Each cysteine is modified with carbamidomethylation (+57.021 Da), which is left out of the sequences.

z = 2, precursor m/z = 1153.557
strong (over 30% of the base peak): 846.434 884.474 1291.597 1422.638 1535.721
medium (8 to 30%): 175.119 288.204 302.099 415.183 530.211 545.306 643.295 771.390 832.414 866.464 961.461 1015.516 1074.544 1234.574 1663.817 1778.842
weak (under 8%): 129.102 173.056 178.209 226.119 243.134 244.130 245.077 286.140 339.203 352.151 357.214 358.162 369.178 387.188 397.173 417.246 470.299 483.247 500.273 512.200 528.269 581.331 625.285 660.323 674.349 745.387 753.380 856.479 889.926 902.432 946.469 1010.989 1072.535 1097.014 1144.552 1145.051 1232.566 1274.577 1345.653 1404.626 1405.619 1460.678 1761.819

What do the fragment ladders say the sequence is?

Precursor record: m/z 1153.557 | charge 2+ | neutral mass 2305.099 Da.

y ladder (C-terminus first), start = water + proton (19.018):
y1 175.119: +156.101 = R
y2 288.204: +113.085 = L/I
y3 417.246: +129.042 = E
y4 545.306: +128.060 = Q
y5 674.349: +129.043 = E
y6 745.387: +71.038 = A
y7 846.434: +101.047 = T
y8 961.461: +115.027 = D
y9 1074.544: +113.083 = L/I
y10 1234.574: +160.030 = C(+57.02)
y11 1291.597: +57.023 = G
y12 1422.638: +131.041 = M
y13 1535.721: +113.083 = L/I
y14 1663.817: +128.096 = K
y15 1778.842: +115.025 = D
Final y -> MH+: 527.26 = residues not identified by this step

b series (read from the N-terminus; start 1.007, a proton):
b? 286.140: +285.133 = a gap consistent with E + R, or V + W
b? 415.183: +129.043 = E
b? 528.269: +113.086 = L/I
b? 643.295: +115.026 = D
b? 771.390: +128.095 = K
b? 884.474: +113.084 = L/I
b? 1015.516: +131.042 = M
b? 1072.535: +57.019 = G
b? 1232.566: +160.031 = C(+57.02)
b? 1345.653: +113.087 = L/I
b? 1460.678: +115.025 = D
b? 1761.819: +301.141 = residues not identified by this step

That gives [285.133]ELDKLMGCLDTAEQELR; these steps do not settle the rest. Mass does not tell L from I, so L stands for either.

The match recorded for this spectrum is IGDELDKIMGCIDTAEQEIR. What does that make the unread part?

- IGD: calculated 285.132, observed 285.133
Its calculated mass is 2305.093 Da, and the precursor gives 2305.099.

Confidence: secure
Peak assignments: y1 at 175.119 | y2 at 288.204 | y3 at 417.246 | y4 at 545.306 | y5 at 674.349 | y6 at 745.387 | y7 at 846.434 | y8 at 961.461 | y9 at 1074.544 | y10 at 1234.574 | y11 at 1291.597 | y12 at 1422.638 | y13 at 1535.721 | y14 at 1663.817 | y14++ at 832.414 | y15 at 1778.842 | y15++ at 889.926 | y16++ at 946.469 | y17++ at 1010.989 | y19++ at 1097.014 | b3 at 286.140 | b4 at 415.183 | b5 at 528.269 | b6 at 643.295 | b7 at 771.390 | b8 at 884.474 | b9 at 1015.516 | b10 at 1072.535 | b11 at 1232.566 | b12 at 1345.653 | b13 at 1460.678 | b16 at 1761.819 | y11-NH3 at 1274.577 | y12-H2O at 1404.626 | y12-NH3 at 1405.619 | b4-H2O at 397.173 | b6-H2O at 625.285 | b7-H2O at 753.380 | b8-H2O at 866.464 | a4 at 387.188 | a5 at 500.273 | a8 at 856.479 | precursor-H2O++ at 1144.552 | precursor-NH3++ at 1145.051 | internal GD at 173.056 | internal EL at 243.134 | internal DK at 244.130 | internal DE at 245.077 | internal GDE at 302.099 | internal LDK at 357.214 | internal DEL at 358.162 | internal LDKI at 470.299